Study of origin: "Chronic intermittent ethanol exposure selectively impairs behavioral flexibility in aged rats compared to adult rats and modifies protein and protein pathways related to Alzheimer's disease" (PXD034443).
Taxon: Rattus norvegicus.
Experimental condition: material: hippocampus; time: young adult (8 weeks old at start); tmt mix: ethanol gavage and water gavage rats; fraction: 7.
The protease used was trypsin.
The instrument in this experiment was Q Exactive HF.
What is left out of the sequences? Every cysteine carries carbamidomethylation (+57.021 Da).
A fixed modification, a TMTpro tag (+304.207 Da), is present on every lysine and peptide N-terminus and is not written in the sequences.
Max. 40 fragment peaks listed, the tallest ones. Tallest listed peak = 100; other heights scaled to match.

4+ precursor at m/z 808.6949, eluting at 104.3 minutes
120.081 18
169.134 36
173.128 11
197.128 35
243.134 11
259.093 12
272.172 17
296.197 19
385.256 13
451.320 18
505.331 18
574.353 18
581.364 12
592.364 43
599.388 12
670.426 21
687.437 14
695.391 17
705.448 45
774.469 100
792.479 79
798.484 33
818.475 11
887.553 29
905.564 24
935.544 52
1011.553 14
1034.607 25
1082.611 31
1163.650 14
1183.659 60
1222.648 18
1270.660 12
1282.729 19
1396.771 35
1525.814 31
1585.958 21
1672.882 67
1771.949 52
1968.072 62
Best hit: SLSLSLEETPVVFENVTFHQATILPR (prob. 99%)
Modified residues: only the fixed ones | Molecular formula: C141[13C]7H236N34[15N]2O44 | Theoretical neutral mass: 3230.7512 Da | Precursor mass error: -0.2 ppm | Share of listed intensity explained: 89% | Cleavages seen: 21 of 25 | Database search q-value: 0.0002 | From protein: Fatty acid synthase (Fasn, P12785) | Residues: 902-927 | Observed mass: 3230.750 Da
Peak annotations: 120.08 -> F immonium, 169.13 -> internal PV-CO, 197.13 -> internal PV, 243.13 -> internal LE, 259.09 -> internal EE, 272.17 -> y2, 296.20 -> internal PVV, 385.26 -> y3, 505.33 -> b2, 574.35 -> b3-H2O, 592.36 -> b3, 599.39 -> y5, 670.43 -> y6, 687.44 -> b4-H2O, 705.45 -> b4, 774.47 -> b5-H2O, 792.48 -> b5, 798.48 -> y7, 887.55 -> b6-H2O, 905.56 -> b6, 935.54 -> y8, 1034.61 -> b7, 1082.61 -> y9, 1163.65 -> b8, 1183.66 -> y10, 1282.73 -> y11, 1396.77 -> y12, 1525.81 -> y13, 1672.88 -> y14, 1771.95 -> y15, 1968.07 -> y17